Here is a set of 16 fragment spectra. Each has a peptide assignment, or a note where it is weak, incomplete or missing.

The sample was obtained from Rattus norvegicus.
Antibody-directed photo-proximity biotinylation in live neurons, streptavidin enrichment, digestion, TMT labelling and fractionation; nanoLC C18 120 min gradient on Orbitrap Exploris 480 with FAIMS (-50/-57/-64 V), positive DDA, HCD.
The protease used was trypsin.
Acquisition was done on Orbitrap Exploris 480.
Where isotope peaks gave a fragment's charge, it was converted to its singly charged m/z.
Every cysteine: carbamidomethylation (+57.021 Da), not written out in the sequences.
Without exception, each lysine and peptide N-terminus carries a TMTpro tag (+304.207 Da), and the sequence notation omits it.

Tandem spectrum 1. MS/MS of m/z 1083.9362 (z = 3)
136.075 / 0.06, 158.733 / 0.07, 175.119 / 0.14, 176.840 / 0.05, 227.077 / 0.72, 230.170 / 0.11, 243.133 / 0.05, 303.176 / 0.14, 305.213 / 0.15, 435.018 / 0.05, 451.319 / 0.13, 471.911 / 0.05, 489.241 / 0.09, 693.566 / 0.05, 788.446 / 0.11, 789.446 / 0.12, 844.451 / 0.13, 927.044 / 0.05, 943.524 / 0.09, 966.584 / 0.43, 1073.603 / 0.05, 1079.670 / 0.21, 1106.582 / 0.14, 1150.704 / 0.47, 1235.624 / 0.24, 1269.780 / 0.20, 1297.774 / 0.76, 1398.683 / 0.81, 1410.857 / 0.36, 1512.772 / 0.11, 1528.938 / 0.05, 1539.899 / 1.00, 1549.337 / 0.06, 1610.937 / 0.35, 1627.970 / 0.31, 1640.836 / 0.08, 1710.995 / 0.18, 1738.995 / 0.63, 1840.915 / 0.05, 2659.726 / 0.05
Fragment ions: {"b8": 1539.899, "y11": 1398.683, "b6": 1297.774, "b10": 1738.995, "b5": 1150.704, "b3": 966.584, "b7": 1410.857, "b9": 1610.937, "y10": 1235.624, "b4": 1079.670, "a6": 1269.780, "a10": 1710.995, "tag ion": 305.213, "y9": 1106.582, "y1": 175.119, "y2": 303.176, "y7": 844.451, "y4": 489.241, "y8": 943.524, "Y immonium": 136.075, "LE internal": 243.133}
Top candidate: NKDIAFLEAQIYEYVEILGEQR (probable, 90%)
Formula: C136[13C]14H235N31[15N]4O44 | Share of listed intensity explained: 74% | Measured neutral mass: 3248.787 Da

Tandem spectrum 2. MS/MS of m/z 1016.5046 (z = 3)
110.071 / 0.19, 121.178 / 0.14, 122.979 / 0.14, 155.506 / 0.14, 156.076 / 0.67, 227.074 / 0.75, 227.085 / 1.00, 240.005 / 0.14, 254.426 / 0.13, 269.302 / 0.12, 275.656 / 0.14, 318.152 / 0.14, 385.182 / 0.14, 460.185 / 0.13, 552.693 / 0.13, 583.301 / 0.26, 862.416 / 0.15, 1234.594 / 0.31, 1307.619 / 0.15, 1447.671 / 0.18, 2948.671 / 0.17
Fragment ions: nothing assigned
Top candidate: unassigned
Measured neutral mass: 3046.492 Da

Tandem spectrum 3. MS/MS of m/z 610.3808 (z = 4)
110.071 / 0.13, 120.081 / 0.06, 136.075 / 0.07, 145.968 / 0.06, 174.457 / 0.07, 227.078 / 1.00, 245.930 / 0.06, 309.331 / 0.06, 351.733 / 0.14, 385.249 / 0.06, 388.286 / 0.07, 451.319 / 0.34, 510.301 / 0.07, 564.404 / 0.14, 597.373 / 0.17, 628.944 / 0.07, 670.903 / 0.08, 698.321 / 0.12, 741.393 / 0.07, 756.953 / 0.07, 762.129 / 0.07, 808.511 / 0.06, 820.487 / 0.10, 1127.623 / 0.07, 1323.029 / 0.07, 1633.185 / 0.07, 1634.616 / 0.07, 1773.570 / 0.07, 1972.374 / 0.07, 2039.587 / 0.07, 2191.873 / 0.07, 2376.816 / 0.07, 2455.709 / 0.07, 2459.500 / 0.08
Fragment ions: nothing assigned
Top candidate: unassigned
Measured neutral mass: 2437.494 Da

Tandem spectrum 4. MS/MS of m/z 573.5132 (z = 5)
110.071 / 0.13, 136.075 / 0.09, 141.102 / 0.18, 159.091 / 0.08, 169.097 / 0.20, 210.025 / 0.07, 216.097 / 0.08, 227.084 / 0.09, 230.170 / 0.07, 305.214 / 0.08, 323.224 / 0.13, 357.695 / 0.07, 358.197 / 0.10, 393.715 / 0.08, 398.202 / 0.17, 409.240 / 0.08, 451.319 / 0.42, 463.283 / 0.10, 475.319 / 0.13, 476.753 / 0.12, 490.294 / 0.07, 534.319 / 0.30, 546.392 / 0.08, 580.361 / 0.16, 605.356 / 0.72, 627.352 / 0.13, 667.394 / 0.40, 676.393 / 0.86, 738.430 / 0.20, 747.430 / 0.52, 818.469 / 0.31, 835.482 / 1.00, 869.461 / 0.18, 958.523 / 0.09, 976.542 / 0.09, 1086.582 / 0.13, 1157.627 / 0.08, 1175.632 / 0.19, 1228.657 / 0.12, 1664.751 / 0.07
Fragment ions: nothing assigned
Top candidate: no peptide assigned
Measured neutral mass: 2862.530 Da

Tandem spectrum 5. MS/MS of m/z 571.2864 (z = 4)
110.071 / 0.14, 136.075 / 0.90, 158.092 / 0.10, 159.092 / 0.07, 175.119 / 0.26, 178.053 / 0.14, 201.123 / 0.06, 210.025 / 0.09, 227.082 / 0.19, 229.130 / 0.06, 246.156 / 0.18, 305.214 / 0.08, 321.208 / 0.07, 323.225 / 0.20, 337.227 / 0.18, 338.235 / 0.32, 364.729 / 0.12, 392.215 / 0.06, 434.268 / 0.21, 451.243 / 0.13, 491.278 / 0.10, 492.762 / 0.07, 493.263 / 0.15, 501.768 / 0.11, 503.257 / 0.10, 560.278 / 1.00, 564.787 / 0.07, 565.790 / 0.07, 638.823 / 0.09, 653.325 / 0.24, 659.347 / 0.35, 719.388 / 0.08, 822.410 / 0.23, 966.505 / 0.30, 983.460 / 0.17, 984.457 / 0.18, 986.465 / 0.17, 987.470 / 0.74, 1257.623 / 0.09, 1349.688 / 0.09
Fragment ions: nothing assigned
Top candidate: unassigned
Measured neutral mass: 2281.116 Da

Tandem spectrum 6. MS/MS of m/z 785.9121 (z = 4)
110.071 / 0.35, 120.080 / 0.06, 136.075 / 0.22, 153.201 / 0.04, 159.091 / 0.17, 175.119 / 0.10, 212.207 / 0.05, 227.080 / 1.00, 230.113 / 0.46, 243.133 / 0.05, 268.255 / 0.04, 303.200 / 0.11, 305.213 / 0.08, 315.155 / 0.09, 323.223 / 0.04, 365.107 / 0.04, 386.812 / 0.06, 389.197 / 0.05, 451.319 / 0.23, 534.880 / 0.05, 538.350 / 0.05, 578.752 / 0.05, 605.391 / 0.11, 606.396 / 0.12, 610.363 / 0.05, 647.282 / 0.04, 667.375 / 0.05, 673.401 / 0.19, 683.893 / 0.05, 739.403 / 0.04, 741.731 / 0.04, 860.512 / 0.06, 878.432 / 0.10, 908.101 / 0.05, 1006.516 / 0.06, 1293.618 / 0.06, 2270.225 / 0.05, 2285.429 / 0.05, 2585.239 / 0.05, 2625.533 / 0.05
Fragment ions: nothing assigned
Top candidate: unassigned
Measured neutral mass: 3139.619 Da

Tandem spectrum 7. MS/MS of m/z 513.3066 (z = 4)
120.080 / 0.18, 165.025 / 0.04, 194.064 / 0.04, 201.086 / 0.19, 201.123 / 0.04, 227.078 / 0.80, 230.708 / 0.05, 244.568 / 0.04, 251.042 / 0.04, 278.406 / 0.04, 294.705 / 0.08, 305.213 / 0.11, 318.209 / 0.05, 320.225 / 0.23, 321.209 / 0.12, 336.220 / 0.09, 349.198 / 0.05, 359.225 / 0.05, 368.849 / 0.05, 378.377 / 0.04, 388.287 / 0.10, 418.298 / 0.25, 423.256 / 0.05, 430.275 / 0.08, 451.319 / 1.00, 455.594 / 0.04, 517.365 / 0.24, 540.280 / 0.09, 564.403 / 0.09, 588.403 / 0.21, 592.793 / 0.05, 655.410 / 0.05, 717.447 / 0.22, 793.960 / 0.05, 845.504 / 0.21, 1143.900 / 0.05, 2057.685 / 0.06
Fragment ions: {"y1": 451.319, "b1": 418.298, "b2": 517.365, "b4": 717.447, "b3": 588.403, "AE internal": 201.086, "F immonium": 120.080, "tag ion": 305.213, "SL internal": 201.123}
Top candidate: IVAEHNQFSLGVK (favoured, 75%) / none of these (outside chance, 25%)
Measured neutral mass: 2049.197 Da

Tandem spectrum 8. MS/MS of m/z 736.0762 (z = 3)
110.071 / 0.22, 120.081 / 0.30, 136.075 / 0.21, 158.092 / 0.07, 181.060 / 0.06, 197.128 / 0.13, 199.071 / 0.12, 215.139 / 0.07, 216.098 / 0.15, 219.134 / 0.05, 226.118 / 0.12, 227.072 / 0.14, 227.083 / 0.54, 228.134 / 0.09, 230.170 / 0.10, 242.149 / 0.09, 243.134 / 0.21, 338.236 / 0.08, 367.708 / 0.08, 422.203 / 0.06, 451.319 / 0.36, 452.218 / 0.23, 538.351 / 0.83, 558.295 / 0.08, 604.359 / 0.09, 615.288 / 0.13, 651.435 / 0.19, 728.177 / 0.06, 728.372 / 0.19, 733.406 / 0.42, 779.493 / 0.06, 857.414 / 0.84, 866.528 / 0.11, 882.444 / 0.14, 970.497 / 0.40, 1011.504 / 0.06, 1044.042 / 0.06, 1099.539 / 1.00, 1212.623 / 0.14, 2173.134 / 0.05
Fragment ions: nothing assigned
Top candidate: unknown
Measured neutral mass: 2205.207 Da

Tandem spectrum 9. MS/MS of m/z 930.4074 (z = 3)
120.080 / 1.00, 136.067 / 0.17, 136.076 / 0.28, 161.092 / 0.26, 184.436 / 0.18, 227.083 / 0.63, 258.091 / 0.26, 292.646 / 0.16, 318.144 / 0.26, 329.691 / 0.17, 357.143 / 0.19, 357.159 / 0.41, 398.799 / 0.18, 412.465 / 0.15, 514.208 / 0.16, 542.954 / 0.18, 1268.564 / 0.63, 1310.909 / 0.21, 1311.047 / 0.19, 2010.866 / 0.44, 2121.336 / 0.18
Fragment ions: nothing assigned
Top candidate: no confident match
Measured neutral mass: 2788.200 Da

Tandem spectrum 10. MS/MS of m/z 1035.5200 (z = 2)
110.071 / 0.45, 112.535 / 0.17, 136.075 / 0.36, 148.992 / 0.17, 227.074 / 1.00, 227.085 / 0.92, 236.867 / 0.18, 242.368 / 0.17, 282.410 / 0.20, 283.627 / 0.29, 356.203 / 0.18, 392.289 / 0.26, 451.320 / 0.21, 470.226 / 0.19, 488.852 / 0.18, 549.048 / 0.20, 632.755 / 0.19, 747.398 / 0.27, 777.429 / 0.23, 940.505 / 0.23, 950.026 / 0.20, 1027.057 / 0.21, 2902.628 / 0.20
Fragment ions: nothing assigned
Top candidate: no peptide assigned
Measured neutral mass: 2069.025 Da

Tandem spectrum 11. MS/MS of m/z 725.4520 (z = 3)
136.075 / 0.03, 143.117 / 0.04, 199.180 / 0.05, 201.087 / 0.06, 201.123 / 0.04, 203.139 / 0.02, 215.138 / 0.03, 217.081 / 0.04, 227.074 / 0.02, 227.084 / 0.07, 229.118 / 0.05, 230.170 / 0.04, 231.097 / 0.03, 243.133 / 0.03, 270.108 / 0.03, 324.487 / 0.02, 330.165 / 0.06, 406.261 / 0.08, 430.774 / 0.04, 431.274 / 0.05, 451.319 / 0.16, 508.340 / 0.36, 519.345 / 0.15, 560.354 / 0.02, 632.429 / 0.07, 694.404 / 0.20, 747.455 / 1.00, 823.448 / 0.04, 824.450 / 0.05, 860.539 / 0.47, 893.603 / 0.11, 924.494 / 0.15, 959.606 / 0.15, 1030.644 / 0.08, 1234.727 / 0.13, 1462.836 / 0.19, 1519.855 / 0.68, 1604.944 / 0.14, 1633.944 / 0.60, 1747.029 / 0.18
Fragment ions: {"b4": 747.455, "y2": 508.340, "y1": 451.319, "b3": 632.429, "LTD internal": 330.165}
Top candidate: LLTDVQLM[+15.9949]KGK (uncertain, 60%) / none of these (uncertain, 40%)
Measured neutral mass: 2173.334 Da

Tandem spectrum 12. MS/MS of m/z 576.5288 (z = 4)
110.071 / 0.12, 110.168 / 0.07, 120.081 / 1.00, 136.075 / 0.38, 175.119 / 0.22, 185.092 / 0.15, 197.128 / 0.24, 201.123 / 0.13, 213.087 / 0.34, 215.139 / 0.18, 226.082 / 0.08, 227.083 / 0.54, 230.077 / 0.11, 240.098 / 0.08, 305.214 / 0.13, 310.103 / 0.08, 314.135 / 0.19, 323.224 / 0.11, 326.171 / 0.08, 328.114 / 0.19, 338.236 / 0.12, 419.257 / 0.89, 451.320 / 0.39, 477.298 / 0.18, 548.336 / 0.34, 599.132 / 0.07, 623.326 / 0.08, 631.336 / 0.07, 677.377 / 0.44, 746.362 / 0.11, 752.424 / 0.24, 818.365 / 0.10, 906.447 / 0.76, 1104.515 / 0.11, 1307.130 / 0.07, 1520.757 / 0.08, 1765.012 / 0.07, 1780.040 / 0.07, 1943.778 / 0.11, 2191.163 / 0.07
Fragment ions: {"b1": 419.257, "y1": 175.119, "tag ion": 305.214, "H immonium": 110.071, "b4": 746.362, "y6": 818.365, "y5-CH4SO": 623.326, "b3": 631.336}
Top candidate: NPDDPDTVDVIMHM[+15.9949]LDR (outside chance, 35%) / NPDDPDTVDVIM[+15.9949]HMLDR (outside chance, 30%) / none of these (outside chance, 35%)
The peaks do not settle the modification site.
Measured neutral mass: 2302.086 Da

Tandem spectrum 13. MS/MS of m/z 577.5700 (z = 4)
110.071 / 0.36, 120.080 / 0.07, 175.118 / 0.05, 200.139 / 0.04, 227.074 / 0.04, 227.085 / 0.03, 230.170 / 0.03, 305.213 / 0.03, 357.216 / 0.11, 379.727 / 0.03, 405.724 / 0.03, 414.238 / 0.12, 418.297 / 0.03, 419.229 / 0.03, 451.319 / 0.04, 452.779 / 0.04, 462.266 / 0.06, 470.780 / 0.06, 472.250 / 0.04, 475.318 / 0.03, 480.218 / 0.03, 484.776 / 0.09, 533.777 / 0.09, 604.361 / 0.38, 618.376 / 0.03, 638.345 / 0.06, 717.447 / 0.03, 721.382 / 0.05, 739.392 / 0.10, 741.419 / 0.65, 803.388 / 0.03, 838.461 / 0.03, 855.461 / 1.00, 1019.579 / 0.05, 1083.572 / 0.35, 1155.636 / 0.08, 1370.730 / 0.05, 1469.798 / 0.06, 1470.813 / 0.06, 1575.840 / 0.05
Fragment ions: nothing assigned
Top candidate: unknown
Measured neutral mass: 2306.251 Da

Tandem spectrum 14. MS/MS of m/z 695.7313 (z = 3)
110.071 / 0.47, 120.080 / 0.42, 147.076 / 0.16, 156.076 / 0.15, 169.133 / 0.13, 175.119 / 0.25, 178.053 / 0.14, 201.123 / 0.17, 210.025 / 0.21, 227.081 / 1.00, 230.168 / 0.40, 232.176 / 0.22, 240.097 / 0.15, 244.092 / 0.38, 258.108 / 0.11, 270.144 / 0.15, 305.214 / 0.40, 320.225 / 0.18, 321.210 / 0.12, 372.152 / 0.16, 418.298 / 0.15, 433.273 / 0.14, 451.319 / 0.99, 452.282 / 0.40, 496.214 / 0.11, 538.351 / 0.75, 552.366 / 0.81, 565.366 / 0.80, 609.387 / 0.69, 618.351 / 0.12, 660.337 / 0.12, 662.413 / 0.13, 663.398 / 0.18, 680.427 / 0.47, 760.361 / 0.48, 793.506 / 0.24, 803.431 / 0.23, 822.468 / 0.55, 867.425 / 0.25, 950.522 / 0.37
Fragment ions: {"y1": 451.319, "y2": 552.366, "b2": 565.366, "b4": 822.468, "F immonium": 120.080, "tag ion": 305.214, "b1": 452.282, "b5": 950.522, "y3-H2O": 663.398}
Top candidate: FLEQQNQVLETK (probable, 85%) / none of these (outside chance, 15%)
Formula: C81[13C]14H155N19[15N]4O28 | Share of listed intensity explained: 37% | Measured neutral mass: 2084.172 Da

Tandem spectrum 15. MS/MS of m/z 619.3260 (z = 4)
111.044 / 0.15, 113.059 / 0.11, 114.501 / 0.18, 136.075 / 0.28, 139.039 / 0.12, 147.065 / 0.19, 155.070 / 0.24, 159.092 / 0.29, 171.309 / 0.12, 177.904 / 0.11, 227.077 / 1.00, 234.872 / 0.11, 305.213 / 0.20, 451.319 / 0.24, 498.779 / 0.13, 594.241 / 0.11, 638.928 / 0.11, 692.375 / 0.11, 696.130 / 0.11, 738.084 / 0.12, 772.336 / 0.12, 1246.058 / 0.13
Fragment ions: nothing assigned
Top candidate: no peptide assigned
Measured neutral mass: 2473.275 Da

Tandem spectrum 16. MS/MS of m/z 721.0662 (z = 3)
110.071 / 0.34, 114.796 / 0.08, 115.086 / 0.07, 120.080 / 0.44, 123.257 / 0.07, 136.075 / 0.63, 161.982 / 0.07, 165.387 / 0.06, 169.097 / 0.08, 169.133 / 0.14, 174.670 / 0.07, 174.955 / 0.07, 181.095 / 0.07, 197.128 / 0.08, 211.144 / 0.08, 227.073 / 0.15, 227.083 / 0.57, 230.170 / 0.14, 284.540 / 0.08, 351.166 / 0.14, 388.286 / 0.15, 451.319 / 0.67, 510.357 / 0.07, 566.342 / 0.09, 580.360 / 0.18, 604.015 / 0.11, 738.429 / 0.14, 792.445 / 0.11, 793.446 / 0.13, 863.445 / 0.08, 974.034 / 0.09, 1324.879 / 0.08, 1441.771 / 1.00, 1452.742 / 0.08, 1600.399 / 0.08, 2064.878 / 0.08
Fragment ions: nothing assigned
Top candidate: no confident match
Measured neutral mass: 2160.177 Da